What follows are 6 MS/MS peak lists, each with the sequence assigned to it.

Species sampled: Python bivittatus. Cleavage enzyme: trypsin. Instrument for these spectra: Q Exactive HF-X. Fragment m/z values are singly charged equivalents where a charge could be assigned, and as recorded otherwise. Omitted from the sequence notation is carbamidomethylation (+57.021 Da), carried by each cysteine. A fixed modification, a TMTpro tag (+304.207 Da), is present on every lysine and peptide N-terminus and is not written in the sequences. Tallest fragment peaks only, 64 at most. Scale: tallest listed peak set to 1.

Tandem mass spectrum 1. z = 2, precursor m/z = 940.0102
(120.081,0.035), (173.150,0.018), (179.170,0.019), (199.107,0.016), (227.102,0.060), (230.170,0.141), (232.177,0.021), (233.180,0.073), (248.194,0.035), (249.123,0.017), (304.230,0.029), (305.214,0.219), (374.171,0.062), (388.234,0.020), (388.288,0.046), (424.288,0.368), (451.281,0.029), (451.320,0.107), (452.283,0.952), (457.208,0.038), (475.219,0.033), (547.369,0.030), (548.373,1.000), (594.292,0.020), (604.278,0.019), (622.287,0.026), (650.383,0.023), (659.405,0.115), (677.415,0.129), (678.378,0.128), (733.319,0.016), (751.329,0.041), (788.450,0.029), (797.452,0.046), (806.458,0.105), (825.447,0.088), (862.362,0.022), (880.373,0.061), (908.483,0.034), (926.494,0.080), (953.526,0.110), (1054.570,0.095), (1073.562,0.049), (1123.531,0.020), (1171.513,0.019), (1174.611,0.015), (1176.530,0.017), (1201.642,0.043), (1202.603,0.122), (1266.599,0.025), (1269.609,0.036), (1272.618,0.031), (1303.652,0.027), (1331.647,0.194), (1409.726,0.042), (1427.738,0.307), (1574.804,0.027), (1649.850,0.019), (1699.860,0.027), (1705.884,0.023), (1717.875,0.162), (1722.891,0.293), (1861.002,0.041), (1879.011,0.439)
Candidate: FPEFTFEEPK
How sure: 99%
Lower-ranked matches: none found
Precursor error: -0.1 ppm
Matched intensity: 79%
Protein match: ATP synthase-coupling factor 6, mitochondrial (ATP5PF, A0A9F2QYF5)
Precursor neutral mass: 1878.006 Da
Order not fixed by the main ion series: P2-E3
Peak annotations: 120.08 -> imm(F) | 199.11 -> int(PE-CO) | 227.10 -> int(PE) | 249.12 -> int(FT) | 305.21 -> whole tag | 374.17 -> int(PEF) | 424.29 -> a1 | 451.32 -> y1 | 452.28 -> b1 | 475.22 -> int(PEFT) | 548.37 -> y2 | 622.29 -> int(PEFTF) | 650.38 -> a3 | 659.41 -> y3-H2O | 677.42 -> y3 | 678.38 -> b3 | 751.33 -> int(PEFTFE) | 788.45 -> y4-H2O | 797.45 -> a4 | 806.46 -> y4 | 825.45 -> b4 | 908.48 -> b5-H2O | 926.49 -> b5 | 953.53 -> y5 | 1054.57 -> y6 | 1073.56 -> b6 | 1174.61 -> a7 | 1201.64 -> y7 | 1202.60 -> b7 | 1303.65 -> a8 | 1331.65 -> b8 | 1409.73 -> y9-H2O | 1427.74 -> y9 | 1879.01 -> prec

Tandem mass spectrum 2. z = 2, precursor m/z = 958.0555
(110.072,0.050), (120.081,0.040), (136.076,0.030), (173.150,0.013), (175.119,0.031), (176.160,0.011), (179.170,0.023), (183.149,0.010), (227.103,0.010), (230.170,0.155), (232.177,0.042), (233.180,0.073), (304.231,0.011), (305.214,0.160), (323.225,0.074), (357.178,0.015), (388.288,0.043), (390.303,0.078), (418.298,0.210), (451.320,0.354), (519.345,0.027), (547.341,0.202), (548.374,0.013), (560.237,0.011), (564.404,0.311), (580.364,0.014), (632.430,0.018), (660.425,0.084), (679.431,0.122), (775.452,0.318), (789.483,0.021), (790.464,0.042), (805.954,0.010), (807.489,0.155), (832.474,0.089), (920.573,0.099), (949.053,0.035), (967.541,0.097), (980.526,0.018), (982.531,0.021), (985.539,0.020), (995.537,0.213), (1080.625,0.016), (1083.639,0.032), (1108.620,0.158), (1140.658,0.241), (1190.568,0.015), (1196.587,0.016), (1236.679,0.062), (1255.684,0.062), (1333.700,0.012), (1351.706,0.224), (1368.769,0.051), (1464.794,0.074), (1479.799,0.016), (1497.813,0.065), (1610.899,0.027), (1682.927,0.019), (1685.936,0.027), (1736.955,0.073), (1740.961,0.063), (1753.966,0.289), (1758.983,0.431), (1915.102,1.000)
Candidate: LELDGYIQDLK
How sure: 99%
Lower-ranked matches: none found
Precursor error: +0.3 ppm
Matched intensity: 74%
Protein match: Protein Njmu-R1 (CUNH17orf75, A0A9F2R5F1)
Precursor neutral mass: 1914.096 Da
Order not fixed by the main ion series: none
Peak annotations: 136.08 -> imm(Y) | 305.21 -> whole tag | 357.18 -> int(IQD) | 390.30 -> a1 | 418.30 -> b1 | 451.32 -> y1 | 519.35 -> a2 | 547.34 -> b2 | 564.40 -> y2 | 632.43 -> a3 | 660.43 -> b3 | 679.43 -> y3 | 775.45 -> b4 | 789.48 -> y4-H2O | 790.46 -> y4-NH3 | 807.49 -> y4 | 832.47 -> b5 | 920.57 -> y5 | 949.05 -> prec-H2O++ | 967.54 -> a6 | 995.54 -> b6 | 1080.63 -> a7 | 1083.64 -> y6 | 1108.62 -> b7 | 1140.66 -> y7 | 1236.68 -> b8 | 1255.68 -> y8 | 1333.70 -> b9-H2O | 1351.71 -> b9 | 1368.77 -> y9 | 1464.79 -> b10 | 1479.80 -> y10-H2O | 1497.81 -> y10 | 1915.10 -> prec

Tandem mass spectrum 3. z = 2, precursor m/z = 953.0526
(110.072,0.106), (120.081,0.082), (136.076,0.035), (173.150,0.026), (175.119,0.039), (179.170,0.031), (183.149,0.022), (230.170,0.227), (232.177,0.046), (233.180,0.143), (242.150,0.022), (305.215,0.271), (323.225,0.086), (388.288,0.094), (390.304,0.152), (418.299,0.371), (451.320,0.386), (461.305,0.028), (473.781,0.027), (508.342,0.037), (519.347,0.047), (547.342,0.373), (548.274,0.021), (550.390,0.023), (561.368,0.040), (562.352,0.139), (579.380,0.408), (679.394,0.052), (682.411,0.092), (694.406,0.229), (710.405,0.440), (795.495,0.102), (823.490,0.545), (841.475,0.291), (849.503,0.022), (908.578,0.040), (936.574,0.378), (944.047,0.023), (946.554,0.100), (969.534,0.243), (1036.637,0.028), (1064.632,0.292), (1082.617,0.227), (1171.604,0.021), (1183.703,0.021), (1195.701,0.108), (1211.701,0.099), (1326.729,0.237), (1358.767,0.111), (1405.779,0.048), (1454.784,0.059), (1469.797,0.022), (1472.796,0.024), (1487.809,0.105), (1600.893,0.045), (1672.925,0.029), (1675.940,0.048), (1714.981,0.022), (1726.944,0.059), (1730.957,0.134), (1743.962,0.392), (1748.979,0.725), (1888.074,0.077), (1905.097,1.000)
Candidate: LEYLLQFDQK
How sure: 99%
Lower-ranked matches: none found
Precursor error: +0.1 ppm
Matched intensity: 72%
Protein match: FYVE and coiled-coil domain-containing protein 1 (LOC103054392, A0A9F2QTQ4)
Precursor neutral mass: 1904.091 Da
Order not fixed by the main ion series: none
Peak annotations: 120.08 -> imm(F) | 136.08 -> imm(Y) | 242.15 -> int(LQ) | 305.22 -> whole tag | 390.30 -> a1 | 418.30 -> b1 | 451.32 -> y1 | 519.35 -> a2 | 547.34 -> b2 | 561.37 -> y2-H2O | 562.35 -> y2-NH3 | 579.38 -> y2 | 682.41 -> a3 | 694.41 -> y3 | 710.41 -> b3 | 795.50 -> a4 | 823.49 -> b4 | 841.48 -> y4 | 908.58 -> a5 | 936.57 -> b5 | 944.05 -> prec-H2O++ | 969.53 -> y5 | 1036.64 -> a6 | 1064.63 -> b6 | 1082.62 -> y6 | 1183.70 -> a7 | 1195.70 -> y7 | 1211.70 -> b7 | 1326.73 -> b8 | 1358.77 -> y8 | 1454.78 -> b9 | 1469.80 -> y9-H2O | 1487.81 -> y9 | 1905.10 -> prec

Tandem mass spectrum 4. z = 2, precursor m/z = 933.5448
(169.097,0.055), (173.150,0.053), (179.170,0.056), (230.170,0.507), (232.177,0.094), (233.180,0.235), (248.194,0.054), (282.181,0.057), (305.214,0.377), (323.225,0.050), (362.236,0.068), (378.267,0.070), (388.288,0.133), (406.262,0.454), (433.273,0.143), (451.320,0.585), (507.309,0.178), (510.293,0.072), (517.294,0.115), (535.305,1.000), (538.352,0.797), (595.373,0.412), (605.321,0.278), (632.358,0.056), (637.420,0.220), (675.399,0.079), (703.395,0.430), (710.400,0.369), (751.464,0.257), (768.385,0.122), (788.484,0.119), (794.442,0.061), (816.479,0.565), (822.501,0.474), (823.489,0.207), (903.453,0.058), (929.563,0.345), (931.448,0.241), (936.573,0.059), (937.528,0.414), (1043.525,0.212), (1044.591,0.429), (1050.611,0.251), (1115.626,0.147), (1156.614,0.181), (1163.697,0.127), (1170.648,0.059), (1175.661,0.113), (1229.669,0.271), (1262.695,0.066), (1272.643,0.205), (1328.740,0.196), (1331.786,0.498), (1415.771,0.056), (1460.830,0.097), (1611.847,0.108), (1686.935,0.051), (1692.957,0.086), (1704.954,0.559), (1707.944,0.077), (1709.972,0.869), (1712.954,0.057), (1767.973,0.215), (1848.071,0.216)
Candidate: TEPALIDANVSK
How sure: 99%
Lower-ranked matches: none found
Precursor error: -0.3 ppm
Matched intensity: 58%
Protein match: Tubulin-specific chaperone D (TBCD, A0A9F2R0C5)
Precursor neutral mass: 1865.075 Da
Order not fixed by the main ion series: none
Peak annotations: 169.10 -> int(PA) | 282.18 -> int(PAL) | 305.21 -> whole tag | 378.27 -> a1 | 406.26 -> b1 | 451.32 -> y1 | 507.31 -> a2 | 510.29 -> int(PALID) | 517.29 -> b2-H2O | 535.31 -> b2 | 538.35 -> y2 | 632.36 -> b3 | 637.42 -> y3 | 675.40 -> a4 | 703.40 -> b4 | 751.46 -> y4 | 788.48 -> a5 | 816.48 -> b5 | 822.50 -> y5 | 929.56 -> b6 | 937.53 -> y6 | 1044.59 -> b7 | 1050.61 -> y7 | 1115.63 -> b8 | 1163.70 -> y8 | 1229.67 -> b9 | 1328.74 -> b10 | 1331.79 -> y10 | 1415.77 -> b11 | 1460.83 -> y11

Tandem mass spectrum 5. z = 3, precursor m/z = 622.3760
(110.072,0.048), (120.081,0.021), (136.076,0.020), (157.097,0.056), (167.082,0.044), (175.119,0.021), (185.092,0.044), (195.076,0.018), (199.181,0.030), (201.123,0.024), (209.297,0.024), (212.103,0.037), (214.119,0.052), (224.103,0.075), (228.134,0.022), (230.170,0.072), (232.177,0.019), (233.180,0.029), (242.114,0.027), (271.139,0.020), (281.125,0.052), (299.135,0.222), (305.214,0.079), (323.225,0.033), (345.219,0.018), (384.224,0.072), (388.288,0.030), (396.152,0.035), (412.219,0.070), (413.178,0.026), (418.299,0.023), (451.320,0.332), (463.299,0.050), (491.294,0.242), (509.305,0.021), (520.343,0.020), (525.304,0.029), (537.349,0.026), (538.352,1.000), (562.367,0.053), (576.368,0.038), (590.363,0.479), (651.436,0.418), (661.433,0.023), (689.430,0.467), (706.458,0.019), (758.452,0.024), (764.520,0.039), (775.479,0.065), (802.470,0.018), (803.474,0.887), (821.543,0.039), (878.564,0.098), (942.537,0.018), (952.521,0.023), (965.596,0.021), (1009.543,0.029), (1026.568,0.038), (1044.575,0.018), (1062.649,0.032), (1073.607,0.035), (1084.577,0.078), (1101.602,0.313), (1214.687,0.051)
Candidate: WVVNPSGGLISK
How sure: 99%
Lower-ranked matches: none found
Precursor error: -0.3 ppm
Matched intensity: 88%
Protein match: Sterol carrier protein 2 (SCP2, A0A9F2WCJ2)
Precursor neutral mass: 1864.106 Da
Order not fixed by the main ion series: none
Peak annotations: 157.10 -> int(PS-CO) | 167.08 -> int(PS-H2O) | 185.09 -> int(PS) | 201.12 -> int(IS) | 212.10 -> int(NP) | 214.12 -> int(VN) | 224.10 -> int(PSG-H2O) | 228.13 -> int(GGL) | 242.11 -> int(PSG) | 281.13 -> int(NPS-H2O) | 299.14 -> int(NPS) | 305.21 -> whole tag | 412.22 -> int(PSGGL) | 451.32 -> y1 | 463.30 -> a1 | 491.29 -> b1 | 520.34 -> y2-H2O | 525.30 -> int(PSGGLI) | 538.35 -> y2 | 562.37 -> a2 | 590.36 -> b2 | 651.44 -> y3 | 661.43 -> a3 | 689.43 -> b3 | 764.52 -> y4 | 775.48 -> a4 | 803.47 -> b4 | 821.54 -> y5 | 878.56 -> y6 | 965.60 -> y7 | 1026.57 -> b7-H2O | 1044.58 -> b7 | 1062.65 -> y8 | 1073.61 -> a8 | 1084.58 -> b8-NH3 | 1101.60 -> b8 | 1214.69 -> b9

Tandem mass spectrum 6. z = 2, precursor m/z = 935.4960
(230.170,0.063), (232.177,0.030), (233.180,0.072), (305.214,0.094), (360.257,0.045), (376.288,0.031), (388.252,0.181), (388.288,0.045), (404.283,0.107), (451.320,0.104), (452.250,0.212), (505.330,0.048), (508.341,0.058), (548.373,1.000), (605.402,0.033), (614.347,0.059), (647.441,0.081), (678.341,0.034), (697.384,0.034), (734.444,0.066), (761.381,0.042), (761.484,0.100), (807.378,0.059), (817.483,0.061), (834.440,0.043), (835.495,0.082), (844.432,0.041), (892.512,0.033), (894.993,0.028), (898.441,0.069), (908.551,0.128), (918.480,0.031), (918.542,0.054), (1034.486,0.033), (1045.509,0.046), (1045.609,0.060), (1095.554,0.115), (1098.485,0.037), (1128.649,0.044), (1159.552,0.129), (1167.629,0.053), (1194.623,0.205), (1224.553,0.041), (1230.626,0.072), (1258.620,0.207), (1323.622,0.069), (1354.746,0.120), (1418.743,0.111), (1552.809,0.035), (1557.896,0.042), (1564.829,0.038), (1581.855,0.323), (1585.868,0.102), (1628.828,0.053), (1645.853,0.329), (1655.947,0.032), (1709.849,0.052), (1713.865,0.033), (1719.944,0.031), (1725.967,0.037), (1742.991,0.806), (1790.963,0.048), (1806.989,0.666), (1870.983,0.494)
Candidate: M(ox)PEM(ox)HFNVPK
How sure: 99%
Lower-ranked matches: none found
Precursor error: +0.0 ppm
Matched intensity: 35%
Protein match: LOW QUALITY PROTEIN: neuroblast differentiation-associated protein AHNAK-like (LOC103063636, A0A9F5N5L0)
Precursor neutral mass: 1868.977 Da
Order not fixed by the main ion series: P2-E3
Peak annotations: 305.21 -> whole tag | 451.32 -> y1 | 452.25 -> b1 | 548.37 -> y2 | 614.35 -> b3-CH4SO | 647.44 -> y3 | 678.34 -> b3 | 761.38 -> b4-CH4SO | 761.48 -> y4 | 807.38 -> b4-H2O | 898.44 -> b5-CH4SO | 908.55 -> y5 | 1045.51 -> b6-CH4SO | 1045.61 -> y6 | 1128.65 -> y7-CH4SO | 1159.55 -> b7-CH4SO | 1258.62 -> b8-CH4SO | 1354.75 -> y9-CH4SO | 1418.74 -> y9